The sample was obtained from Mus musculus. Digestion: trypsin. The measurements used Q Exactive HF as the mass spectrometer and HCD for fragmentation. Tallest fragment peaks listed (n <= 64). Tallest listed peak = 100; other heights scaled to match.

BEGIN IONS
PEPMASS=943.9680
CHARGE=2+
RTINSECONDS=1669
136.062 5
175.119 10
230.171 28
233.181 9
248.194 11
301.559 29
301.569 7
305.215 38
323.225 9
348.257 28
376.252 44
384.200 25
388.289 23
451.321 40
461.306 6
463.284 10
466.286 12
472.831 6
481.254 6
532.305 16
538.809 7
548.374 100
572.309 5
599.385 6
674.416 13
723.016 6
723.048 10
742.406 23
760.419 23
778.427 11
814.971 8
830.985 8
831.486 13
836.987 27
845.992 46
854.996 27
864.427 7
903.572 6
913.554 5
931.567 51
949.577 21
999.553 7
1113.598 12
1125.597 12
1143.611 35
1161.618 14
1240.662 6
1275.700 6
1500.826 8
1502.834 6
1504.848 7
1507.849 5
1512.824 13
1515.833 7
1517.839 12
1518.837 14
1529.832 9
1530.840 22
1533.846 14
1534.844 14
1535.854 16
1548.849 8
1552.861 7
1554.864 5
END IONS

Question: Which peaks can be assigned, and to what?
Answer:
548.37  y2+
931.57  y6-H3PO4+
376.25  b1+
451.32  y1+
305.22  whole tag
348.26  a1+
760.42  b5-H3PO4+
532.31  b3-H3PO4+
674.42  y4-H3PO4+
466.29  y6-H3PO4++
463.28  b2+

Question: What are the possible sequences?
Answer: {"(tmtpro)-ASS(ph)LDTRGS(ph)PK(tmtpro)": 0.85, "(tmtpro)-ASS(ph)LDT(ph)RGSPK(tmtpro)": 0.10}